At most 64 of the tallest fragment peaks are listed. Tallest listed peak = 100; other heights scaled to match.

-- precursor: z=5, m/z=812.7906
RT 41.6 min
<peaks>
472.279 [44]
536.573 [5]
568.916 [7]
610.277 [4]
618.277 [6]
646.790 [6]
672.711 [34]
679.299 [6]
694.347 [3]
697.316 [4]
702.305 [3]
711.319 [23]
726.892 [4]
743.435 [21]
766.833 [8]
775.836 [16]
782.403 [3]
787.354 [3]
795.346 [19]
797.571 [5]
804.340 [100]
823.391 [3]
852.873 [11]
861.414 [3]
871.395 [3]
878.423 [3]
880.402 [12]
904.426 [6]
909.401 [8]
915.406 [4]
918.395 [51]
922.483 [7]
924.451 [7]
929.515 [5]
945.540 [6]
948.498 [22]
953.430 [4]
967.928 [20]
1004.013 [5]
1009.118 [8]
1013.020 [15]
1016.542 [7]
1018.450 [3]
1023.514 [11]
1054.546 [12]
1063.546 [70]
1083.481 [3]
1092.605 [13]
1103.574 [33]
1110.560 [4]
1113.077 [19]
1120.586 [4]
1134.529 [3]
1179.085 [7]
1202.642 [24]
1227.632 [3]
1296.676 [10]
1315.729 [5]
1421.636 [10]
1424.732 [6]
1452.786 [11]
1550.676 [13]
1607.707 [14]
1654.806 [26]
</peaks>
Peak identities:
y4 472.279
y7 +TGI 743.435
y8 +W 929.515
y9 +S 1016.542
y10 +S 1103.574
y11 +V 1202.642
y12 +I 1315.729
y13 +H 1452.786
y13^2+ 726.892
y17^2+ 948.498
y18^2+ +E 1013.020
y19^2+ +T 1063.546
y20^2+ +V 1113.077
b8 861.414
b10 +SE(+57.02) 1134.529
b11^2+ +T 618.277
b12^2+ +G 646.790
b13 +E 1421.636
b13^2+ 711.319
b14 +E 1550.676
b14^2+ 775.836
b15 +G 1607.707
b15^2+ 804.340
b15^3+ 536.573
b16^2+ +P 852.873
b16^3+ 568.916
b17^2+ +M 918.395
b18^2+ +V 967.928
b19^2+ +T 1018.450
b19^3+ 679.299
b26^3+ 953.430
y14-NH3^2+ 782.403
y18-H2O^2+ 1004.013
y19-H2O^2+ 1054.546
b13-H2O^2+ 702.305
b14-H2O^2+ 766.833
b15-H2O^2+ 795.346
b17-H2O^2+ 909.401
Possible peptides:
1. GKEMSKAESE(+57.02)TGEEGPMVTESDIQHIVSSWTGIPVEK (prob. 30%)
2. GK(+57.02)EMSKAESETGEEGPMVTESDIQHIVSSWTGIPVEK (prob. 10%)
3. GKEMSK(+57.02)AESETGEEGPMVTESDIQHIVSSWTGIPVEK (prob. 10%)
4. GKEMSKAESETGE(+57.02)EGPMVTESDIQHIVSSWTGIPVEK (prob. 5%)
5. anything else (prob. 45%)
Too few site-determining ions to place the modification firmly.
Observed mass: 4058.917 Da

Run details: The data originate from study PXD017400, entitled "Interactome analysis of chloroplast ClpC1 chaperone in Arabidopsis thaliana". Organism of origin: Arabidopsis thaliana. Sample conditions: material: rosette leaf, StrepTactin affinity eluate. The protein sample was treated with trypsin for digestion. The measurements were made on Q Exactive.